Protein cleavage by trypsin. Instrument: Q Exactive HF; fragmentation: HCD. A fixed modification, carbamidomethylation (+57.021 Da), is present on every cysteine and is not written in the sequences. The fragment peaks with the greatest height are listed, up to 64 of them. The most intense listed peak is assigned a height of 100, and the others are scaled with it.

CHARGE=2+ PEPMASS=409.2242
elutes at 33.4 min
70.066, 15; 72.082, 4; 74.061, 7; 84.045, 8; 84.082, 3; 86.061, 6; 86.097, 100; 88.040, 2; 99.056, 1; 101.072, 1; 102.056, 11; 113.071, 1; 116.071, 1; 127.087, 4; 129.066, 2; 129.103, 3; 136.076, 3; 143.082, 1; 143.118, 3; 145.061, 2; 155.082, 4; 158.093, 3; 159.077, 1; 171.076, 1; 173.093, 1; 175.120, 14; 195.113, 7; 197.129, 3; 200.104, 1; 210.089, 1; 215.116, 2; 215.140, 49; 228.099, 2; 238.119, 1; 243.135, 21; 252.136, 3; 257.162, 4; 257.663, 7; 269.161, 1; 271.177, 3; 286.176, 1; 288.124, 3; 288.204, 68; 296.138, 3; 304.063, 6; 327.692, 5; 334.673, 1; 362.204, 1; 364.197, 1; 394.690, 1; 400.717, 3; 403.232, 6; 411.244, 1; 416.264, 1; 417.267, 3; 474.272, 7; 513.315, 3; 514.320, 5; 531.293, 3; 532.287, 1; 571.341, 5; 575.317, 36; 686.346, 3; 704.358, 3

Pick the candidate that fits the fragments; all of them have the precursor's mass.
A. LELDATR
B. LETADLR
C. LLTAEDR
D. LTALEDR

LETADLR (B).

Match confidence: 99%
Annotation: y1 (175.12); y2 (288.20); y3 (403.23); y4 (474.27); y5 (575.32); y6 (704.36); b2 (243.14); y1-NH3 (158.09); y2-NH3 (271.18); y6-H2O (686.35); a2 (215.14); prec-NH3^2 (400.72); int. TA-H2O (155.08); int. TA (173.09); T immonium (74.06); E-H2O immonium (84.05); L/I immonium (86.10); D immonium (88.04); E immonium (102.06)